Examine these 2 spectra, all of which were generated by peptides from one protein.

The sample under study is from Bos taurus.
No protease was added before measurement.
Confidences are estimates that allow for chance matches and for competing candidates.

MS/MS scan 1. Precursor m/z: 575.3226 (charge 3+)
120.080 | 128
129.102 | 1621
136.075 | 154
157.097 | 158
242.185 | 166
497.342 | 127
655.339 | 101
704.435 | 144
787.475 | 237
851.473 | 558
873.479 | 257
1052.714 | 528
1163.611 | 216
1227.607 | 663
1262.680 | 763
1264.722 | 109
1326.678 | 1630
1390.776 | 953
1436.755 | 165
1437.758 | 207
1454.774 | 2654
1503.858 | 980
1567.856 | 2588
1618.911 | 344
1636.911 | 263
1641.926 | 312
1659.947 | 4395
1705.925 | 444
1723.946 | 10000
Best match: GVIKVFNDM[+15.9949]KVRKSS 99%
Peak annotations: 1723.946 (precursor), 1454.774 (y12), 1567.856 (y13), 1326.678 (y11), 129.102 (a2), 1503.858 (y13-CH4SO), 1390.776 (y12-CH4SO), 1262.680 (y11-CH4SO), 1227.607 (y10), 851.473 (y7), 1618.911 (b14), 873.479 (b8), 787.475 (y7-CH4SO), 1163.611 (y10-CH4SO), 1437.758 (y12-NH3), 242.185 (a3), 1436.755 (y12-H2O), 157.097 (b2), 704.435 (y6), 120.080 (imm(F)), 497.342 (b5)

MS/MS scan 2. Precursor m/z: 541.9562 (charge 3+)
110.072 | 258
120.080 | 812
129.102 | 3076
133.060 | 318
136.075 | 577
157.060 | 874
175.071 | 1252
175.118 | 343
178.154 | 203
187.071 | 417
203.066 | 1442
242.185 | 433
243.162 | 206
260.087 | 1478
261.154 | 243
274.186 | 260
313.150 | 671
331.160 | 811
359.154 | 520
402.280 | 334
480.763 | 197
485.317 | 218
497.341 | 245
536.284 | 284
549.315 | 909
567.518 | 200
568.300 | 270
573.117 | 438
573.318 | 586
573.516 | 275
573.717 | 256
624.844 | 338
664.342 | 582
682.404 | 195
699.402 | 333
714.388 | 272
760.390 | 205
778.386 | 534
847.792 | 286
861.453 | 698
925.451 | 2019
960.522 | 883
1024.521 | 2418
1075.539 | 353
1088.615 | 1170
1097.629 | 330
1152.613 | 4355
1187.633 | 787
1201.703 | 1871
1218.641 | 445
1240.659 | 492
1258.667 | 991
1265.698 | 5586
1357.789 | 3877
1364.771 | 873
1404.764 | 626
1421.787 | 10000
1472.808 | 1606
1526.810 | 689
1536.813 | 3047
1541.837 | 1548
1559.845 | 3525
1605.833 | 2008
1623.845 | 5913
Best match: SDGVIKVFNDM[+15.9949]KVR 99%
Peak annotations: 1421.787 (y12), 1623.845 (precursor), 1265.698 (y10), 1152.613 (y9), 1357.789 (y12-CH4SO), 1536.813 (y13), 1024.521 (y8), 925.451 (y7), 1201.703 (y10-CH4SO), 1472.808 (y13-CH4SO), 260.087 (b3), 203.066 (b2), 175.071 (a2), 1088.615 (y9-CH4SO), 549.315 (y4), 960.522 (y8-CH4SO), 1364.771 (y11), 120.080 (imm(F)), 331.160 (a4), 861.453 (y7-CH4SO), 1404.764 (y12-NH3), 664.342 (y5), 778.386 (y6), 359.154 (b4), 242.185 (internal-IK), 1075.539 (b10), 175.118 (y1), 624.844 (y10-NH3^2), 402.280 (y3), 699.402 (b7), 714.388 (y6-CH4SO), 568.300 (y9-NH3^2), 274.186 (y2), 485.317 (y4-CH4SO), 480.763 (b9^2)

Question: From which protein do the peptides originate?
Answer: Cofilin-1 (CFL1, Q5E9F7).

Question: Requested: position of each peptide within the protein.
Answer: SDGVIKVFNDMKVR (8-21), GVIKVFNDMKVRKSS (10-24).

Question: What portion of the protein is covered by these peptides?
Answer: 10% coverage, from 17 of 166 residues.